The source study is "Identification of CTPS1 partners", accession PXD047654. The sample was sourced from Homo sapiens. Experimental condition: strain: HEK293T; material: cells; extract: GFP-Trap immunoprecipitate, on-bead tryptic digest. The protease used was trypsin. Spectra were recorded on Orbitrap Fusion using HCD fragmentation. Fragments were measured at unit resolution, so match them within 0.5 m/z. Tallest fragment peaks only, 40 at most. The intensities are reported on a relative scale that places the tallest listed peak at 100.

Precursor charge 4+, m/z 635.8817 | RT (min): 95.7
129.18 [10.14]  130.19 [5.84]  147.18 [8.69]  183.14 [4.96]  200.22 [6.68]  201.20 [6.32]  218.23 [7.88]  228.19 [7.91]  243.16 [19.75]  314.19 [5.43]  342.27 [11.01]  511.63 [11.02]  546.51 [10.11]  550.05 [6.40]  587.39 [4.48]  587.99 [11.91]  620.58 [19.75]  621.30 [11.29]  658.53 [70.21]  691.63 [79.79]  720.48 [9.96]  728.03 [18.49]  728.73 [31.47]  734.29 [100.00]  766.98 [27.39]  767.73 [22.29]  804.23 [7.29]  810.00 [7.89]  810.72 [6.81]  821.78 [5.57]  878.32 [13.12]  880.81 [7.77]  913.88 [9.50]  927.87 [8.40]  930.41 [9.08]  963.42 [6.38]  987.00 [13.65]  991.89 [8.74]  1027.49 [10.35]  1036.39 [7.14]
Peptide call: (+42.01)-AEVQVLVLDGRGHLLGRLAAIVAK
Estimated probability: 0.99
Alternatives: none
Modified residues: acetylation on the N-terminus; Monoisotopic mass: 2539.4962 Da; Intensity explained: 35%; Bond coverage: 10 of 23; Taxon: Homo sapiens; Observed mass: 2539.498 Da
Annotation: {"147.18": "y1+", "218.23": "y2+", "511.63": "y15+++", "550.05": "y16+++", "930.41": "y18++", "620.58": "y18+++", "987.00": "y19++", "658.53": "y19+++", "1036.39": "y20++", "810.00": "y23+++", "243.16": "b2+", "342.27": "b3+", "129.18": "y1-H2O+", "200.22": "y2-H2O+", "1027.49": "y20-H2O++", "314.19": "a3+"}